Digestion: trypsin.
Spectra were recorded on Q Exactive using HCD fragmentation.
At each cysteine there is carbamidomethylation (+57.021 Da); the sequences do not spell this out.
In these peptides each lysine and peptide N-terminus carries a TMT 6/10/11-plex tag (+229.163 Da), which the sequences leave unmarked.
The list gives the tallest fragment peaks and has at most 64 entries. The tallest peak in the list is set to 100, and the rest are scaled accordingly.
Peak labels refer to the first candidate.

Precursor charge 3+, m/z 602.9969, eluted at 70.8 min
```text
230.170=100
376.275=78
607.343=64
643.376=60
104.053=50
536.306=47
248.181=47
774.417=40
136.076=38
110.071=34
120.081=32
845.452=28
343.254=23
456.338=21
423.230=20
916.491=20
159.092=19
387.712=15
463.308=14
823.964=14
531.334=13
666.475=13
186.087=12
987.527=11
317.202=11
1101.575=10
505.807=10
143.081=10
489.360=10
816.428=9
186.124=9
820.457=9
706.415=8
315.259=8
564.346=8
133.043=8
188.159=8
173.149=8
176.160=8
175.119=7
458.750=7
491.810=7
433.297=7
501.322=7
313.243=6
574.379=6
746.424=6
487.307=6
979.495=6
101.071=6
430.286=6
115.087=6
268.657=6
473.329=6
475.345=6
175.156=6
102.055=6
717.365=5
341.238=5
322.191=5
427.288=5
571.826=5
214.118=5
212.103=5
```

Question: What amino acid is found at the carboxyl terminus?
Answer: Lysine (K).

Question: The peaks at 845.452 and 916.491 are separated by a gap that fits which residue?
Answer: Gap of 71.039 observed, consistent with residue mass 71.037 for alanine (A).

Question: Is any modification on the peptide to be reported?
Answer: No modification to report.

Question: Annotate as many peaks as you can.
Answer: y1 +K at 376.275, y2 +C at 536.306, y2 2+ at 268.657, y3 +A at 607.343, y4 +V at 706.415, y5 +N at 820.457, b1 +L at 343.254, b3 +WN at 643.376, b4 +M at 774.417, b5 +A at 845.452, b6 +A at 916.491, b7 +A at 987.527, b8 +N at 1101.575, a1 at 315.259, a4 at 746.424, internal-AA-CO at 115.087, internal-AA at 143.081, internal-AN at 186.087, internal-NV-CO at 186.124, internal-NV at 214.118, immonium M at 104.053, immonium C(cam) at 133.043, immonium W at 159.092, cleaved tag at 230.170

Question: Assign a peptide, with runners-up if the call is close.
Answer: LWNMAAANVACK 0.99

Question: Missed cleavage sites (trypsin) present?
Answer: Zero.

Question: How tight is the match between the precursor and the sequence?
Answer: Referenced to the computed m/z of 602.9968, the error is +0.1 ppm.